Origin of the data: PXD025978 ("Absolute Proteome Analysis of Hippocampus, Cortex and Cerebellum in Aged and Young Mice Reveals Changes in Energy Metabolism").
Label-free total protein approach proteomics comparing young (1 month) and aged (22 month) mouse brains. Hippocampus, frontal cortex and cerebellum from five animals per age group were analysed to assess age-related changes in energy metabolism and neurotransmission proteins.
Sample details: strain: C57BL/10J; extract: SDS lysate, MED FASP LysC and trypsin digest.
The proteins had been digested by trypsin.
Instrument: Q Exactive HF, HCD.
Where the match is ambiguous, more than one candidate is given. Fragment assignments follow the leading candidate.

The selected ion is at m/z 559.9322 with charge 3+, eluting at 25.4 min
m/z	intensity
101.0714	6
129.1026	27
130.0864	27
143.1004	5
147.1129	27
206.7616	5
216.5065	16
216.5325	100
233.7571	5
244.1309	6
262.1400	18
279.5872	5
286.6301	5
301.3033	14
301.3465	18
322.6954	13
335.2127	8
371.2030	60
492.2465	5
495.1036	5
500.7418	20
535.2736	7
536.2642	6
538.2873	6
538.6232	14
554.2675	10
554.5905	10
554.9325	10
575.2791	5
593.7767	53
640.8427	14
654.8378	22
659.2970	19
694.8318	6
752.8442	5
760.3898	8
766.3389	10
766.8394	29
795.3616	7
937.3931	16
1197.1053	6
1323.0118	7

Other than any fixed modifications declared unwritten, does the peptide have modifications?
Yes, specifically deamidation on N6.

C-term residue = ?
K, lysine.

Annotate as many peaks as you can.
129.10  y1-H2O
130.09  y1-NH3
147.11  y1
244.13  y2-H2O
262.14  y2
371.20  b6++
492.25  y4
500.74  b9++
536.26  b10++
593.78  b11++
659.30  b12++
766.34  b14++
937.39  y9

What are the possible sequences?
RLRAEN[Deamidated]GSDADMVDK
Estimated probability: 95%

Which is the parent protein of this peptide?
Zinc finger matrin-type protein 4 (Zmat4, Q8BZ94), residues 59 to 73.

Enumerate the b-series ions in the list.
b6, b9, b10, b11, b12 and b14.

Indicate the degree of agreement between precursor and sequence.
Calculated m/z 559.9335 implies an error of -2.4 ppm.